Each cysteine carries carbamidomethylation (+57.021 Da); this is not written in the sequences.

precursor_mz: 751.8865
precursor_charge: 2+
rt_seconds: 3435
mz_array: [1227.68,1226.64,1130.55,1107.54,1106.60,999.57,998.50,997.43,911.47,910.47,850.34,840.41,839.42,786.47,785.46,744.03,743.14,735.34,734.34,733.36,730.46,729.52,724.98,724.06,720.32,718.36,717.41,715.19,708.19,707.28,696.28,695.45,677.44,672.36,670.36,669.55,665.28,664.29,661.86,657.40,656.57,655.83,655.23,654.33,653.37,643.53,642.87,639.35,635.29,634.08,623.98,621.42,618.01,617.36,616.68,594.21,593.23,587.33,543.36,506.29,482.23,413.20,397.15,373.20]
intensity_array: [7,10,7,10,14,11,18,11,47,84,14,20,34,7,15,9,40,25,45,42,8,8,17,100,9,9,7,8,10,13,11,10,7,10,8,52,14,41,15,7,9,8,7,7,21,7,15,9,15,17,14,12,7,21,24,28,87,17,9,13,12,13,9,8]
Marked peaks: {"y3": 397.15, "y5": 593.23, "y6": 664.29, "y7": 850.34, "y8": 997.43, "b5": 506.29, "b6": 653.37, "b7": 839.42, "b8": 910.47, "b10": 1106.60, "b12++": 669.55, "precursor-H2O++": 743.14, "y5 isotope": 594.21, "b6 isotope": 654.33, "y6 isotope": 665.28, "b7 isotope": 840.41, "b8 isotope": 911.47, "b10 isotope": 1107.54}
Best candidate: HLIAAFWAPVCAF (confidence 99%)
Mods: only the fixed ones; Theoretical neutral mass: 1501.7540 Da; Precursor error: +2.9 ppm; Measured neutral mass: 1501.758 Da

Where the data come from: Recorded for this sample: run type: standard; material: synthetic tryptic peptide pool. Precursors were fragmented using CID; instrument: Orbitrap Fusion ETD. Expect fragment mass errors of up to 0.5 m/z. Source: synthetic peptides.